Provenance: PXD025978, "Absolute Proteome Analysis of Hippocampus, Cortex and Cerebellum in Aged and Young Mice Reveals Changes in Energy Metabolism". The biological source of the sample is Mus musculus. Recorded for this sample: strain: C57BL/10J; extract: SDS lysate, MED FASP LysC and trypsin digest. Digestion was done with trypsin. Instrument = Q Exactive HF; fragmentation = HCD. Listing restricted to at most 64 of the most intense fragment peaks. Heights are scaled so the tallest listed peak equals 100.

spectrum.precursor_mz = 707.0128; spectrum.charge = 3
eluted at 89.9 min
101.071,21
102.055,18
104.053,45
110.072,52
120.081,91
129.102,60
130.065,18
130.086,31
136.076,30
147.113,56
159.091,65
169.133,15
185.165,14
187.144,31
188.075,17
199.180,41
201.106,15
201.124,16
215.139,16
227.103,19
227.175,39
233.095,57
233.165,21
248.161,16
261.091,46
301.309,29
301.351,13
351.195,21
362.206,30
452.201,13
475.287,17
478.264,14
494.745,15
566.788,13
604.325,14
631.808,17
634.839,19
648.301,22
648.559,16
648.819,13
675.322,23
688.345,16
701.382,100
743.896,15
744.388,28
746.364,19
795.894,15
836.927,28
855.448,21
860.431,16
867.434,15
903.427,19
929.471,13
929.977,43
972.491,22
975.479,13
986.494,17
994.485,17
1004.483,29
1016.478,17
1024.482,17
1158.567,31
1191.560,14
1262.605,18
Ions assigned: 102.055 = E immonium, 104.053 = M immonium, 129.102 = y1-H2O, 130.086 = y1-NH3, 147.113 = y1, 159.091 = W immonium, 201.124 = VT internal, 227.103 = PE internal, 233.095 = a2, 248.161 = y2, 261.091 = b2, 351.195 = y6^2, 362.206 = y3, 452.201 = b6^2, 475.287 = y4, 604.325 = y5, 701.382 = y6, 743.896 = y13^2, 836.927 = y14^2, 929.977 = y15^2, 994.485 = y16^2, 1004.483 = y9, 1016.478 = b7
Possible sequences:
1. MEWWNRLVTSDPEINTK [99%]
Intensity explained: 46%
Cleavages seen: 13 of 16
Protein: Nuclear migration protein nudC (Nudc, O35685)
Protein positions: 252-268
Taxon: Mus musculus
Precursor neutral mass: 2118.017 Da
Stretches of unproven order: N5-R6, T9-D11